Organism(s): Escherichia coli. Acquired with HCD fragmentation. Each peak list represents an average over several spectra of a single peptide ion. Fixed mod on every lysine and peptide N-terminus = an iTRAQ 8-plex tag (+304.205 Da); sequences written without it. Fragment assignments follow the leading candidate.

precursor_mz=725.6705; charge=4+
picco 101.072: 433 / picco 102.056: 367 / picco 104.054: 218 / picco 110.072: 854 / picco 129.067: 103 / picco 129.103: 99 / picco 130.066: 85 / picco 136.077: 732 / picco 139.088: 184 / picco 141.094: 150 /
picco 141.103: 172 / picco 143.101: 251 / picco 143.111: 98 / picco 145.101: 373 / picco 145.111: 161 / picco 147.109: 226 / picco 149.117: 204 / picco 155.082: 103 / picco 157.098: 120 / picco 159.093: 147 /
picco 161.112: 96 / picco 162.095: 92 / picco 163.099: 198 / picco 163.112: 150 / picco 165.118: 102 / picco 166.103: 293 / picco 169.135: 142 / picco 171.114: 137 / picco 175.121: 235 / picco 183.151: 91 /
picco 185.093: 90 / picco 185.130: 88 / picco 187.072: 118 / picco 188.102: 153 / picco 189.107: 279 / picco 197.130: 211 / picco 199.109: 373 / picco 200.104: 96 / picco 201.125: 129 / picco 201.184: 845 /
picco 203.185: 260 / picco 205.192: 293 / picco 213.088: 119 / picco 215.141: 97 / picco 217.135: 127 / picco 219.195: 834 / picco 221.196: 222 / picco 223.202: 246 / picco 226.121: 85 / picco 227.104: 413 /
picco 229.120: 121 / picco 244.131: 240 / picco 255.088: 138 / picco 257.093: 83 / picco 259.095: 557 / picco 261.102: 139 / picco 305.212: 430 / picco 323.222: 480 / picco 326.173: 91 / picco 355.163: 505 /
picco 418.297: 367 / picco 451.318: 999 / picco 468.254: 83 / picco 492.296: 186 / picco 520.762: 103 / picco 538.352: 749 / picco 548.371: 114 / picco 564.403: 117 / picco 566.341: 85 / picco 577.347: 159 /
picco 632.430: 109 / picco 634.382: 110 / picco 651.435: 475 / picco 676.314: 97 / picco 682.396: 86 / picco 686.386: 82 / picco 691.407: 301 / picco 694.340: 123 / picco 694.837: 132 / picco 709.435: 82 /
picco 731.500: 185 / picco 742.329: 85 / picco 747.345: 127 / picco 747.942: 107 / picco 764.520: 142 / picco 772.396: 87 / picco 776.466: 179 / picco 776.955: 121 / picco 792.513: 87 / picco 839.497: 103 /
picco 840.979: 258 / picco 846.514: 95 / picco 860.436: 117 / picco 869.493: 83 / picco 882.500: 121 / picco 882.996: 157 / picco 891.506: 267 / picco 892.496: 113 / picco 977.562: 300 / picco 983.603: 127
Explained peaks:
- 101.072: imm Q
- 102.056: imm E
- 110.072: imm H
- 305.212: intact tag
- 355.163: internal PEQ
- 418.297: b1
- 451.318: y1
- 492.296: b6²⁺
- 538.352: y2
- 577.347: b8²⁺
- 632.430: b3
- 651.435: y3
- 682.396: b10-H2O²⁺
- 691.407: b10²⁺
- 731.500: b4
- 747.942: b11²⁺
- 764.520: y4
- 776.466: b12²⁺
- 776.955: b12²⁺+i
- 840.979: b13²⁺
- 882.500: b14-H2O²⁺
- 882.996: b14-NH3²⁺
- 891.506: b14²⁺
Putative peptide: LTLVN(+0.98)HLGIDLGETPEQILSK (high, 99%)
Formula: C116[13C]14H219N31[15N]2O40; Theoretical neutral mass: 2898.6527 Da; Intensity explained: 35%; Backbone bonds with an ion: 14 of 20; Residues the ladder does not order: T2-L3, N5-H6, L7-G8, I9-D10, P15-Q17